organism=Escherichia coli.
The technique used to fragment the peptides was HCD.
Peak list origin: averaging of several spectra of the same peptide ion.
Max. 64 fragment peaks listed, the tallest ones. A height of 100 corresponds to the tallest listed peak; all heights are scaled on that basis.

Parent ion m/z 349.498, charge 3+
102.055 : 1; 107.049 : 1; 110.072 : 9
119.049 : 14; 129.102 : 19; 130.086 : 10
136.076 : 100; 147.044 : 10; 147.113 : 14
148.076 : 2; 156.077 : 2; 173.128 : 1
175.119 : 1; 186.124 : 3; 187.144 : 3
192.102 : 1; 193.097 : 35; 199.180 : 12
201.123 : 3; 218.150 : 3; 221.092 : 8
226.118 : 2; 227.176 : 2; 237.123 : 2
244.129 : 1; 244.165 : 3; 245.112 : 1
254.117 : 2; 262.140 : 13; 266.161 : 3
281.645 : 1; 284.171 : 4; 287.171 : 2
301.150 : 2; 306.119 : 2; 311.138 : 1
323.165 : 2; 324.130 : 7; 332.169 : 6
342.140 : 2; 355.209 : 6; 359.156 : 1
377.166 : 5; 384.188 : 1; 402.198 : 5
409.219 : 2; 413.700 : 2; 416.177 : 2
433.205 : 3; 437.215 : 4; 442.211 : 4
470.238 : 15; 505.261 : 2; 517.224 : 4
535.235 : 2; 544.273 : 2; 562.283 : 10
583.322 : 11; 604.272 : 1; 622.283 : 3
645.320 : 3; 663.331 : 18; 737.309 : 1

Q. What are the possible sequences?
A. {"YGYTGKDDK": "near certain"}

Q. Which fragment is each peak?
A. y_1-H2O 129.10; y_1-NH3 130.09; immonium Y 136.08; y_1 147.11; internal GK 186.12; a_2 193.10; b_2 221.09; y_2-H2O 244.13; y_2-NH3 245.11; y_2 262.14; y_5++ 281.65; internal TGK 287.17; internal GKD 301.15; y_6-H2O++ 323.17; y_6++ 332.17; y_3-H2O 359.16; y_3 377.17; internal TGKD 402.20; y_7++ 413.70; internal GKDD 416.18; y_8-H2O++ 433.21; y_8++ 442.21; y_4 505.26; y_5-H2O 544.27; y_5 562.28; y_6-H2O 645.32; y_6 663.33